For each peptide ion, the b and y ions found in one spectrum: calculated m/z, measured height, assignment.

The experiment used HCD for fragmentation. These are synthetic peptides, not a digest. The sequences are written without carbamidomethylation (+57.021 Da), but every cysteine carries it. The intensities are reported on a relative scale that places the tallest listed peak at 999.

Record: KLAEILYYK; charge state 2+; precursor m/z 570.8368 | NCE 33
147.113 330 y1 | 242.186 100 b2 | 310.176 498 y2 | 313.223 41 b3 | 442.266 50 b4
473.239 439 y3 | 555.350 138 b5 | 586.324 250 y4 | 668.434 214 b6 | 699.408 203 y5
828.450 171 y6 | 831.497 186 b7 | 899.487 999 y7 | 994.561 53 b8 | 1012.571 558 y8

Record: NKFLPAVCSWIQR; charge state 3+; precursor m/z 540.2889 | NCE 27
175.119 147 y1 | 243.145 41 b2 | 300.679 106 b5++ | 301.674 40 y4++ | 303.178 202 y2
336.197 71 b6++ | 345.190 17 y5++ | 385.732 80 b7++ | 390.214 65 b3 | 416.262 390 y3
425.205 320 y6++ | 465.747 41 b8++ | 474.740 71 y7++ | 503.298 380 b4 | 558.785 250 y9++
602.341 387 y4 | 615.327 21 y10++ | 658.845 41 b11++ | 671.388 942 b6 | 689.373 890 y5
752.908 49 y12++ | 770.456 431 b7 | 849.404 999 y6 | 930.487 47 b8 | 948.472 116 y7
1017.519 49 b9 | 1019.509 40 y8 | 1203.598 15 b10

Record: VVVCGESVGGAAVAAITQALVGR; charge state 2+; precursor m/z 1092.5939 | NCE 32
175.119 592 y1 | 199.144 215 b2 | 232.140 407 y2 | 298.213 232 b3 | 331.209 252 y3
444.293 164 y4 | 643.389 121 y6 | 731.339 116 b7 | 744.436 269 y7 | 857.520 107 y8
928.557 279 y9 | 944.451 112 b10 | 999.595 545 y10 | 1098.663 212 y11 | 1169.700 280 y12
1297.759 256 y14 | 1354.780 999 y15 | 1540.881 230 y17 | 1726.945 153 y19

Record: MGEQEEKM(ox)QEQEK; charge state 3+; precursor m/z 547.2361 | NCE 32
147.113 80 y1 | 189.069 106 b2 | 276.155 55 y2 | 318.112 60 b3 | 404.214 53 y3
468.726 34 y7++ | 533.248 110 y8++ | 533.257 110 y4 | 597.769 69 y9++ | 661.315 73 y5
661.798 118 y10++ | 726.320 147 y11++ | 754.830 999 y12++ | 808.351 80 y6 | 936.445 44 y7
1065.488 54 y8 | 1194.531 26 y9

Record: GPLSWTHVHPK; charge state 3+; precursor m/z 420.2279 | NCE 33
147.113 217 y1 | 155.081 693 b2 | 244.166 999 y2 | 268.166 40 b3 | 309.180 121 y5++
355.198 20 b4 | 359.703 162 y6++ | 381.224 271 y3 | 452.743 156 y7++ | 480.293 185 y4
496.259 491 y8++ | 552.801 224 y9++ | 601.327 17 y10++ | 617.352 307 y5 | 718.399 482 y6
904.479 127 y7 | 991.511 104 y8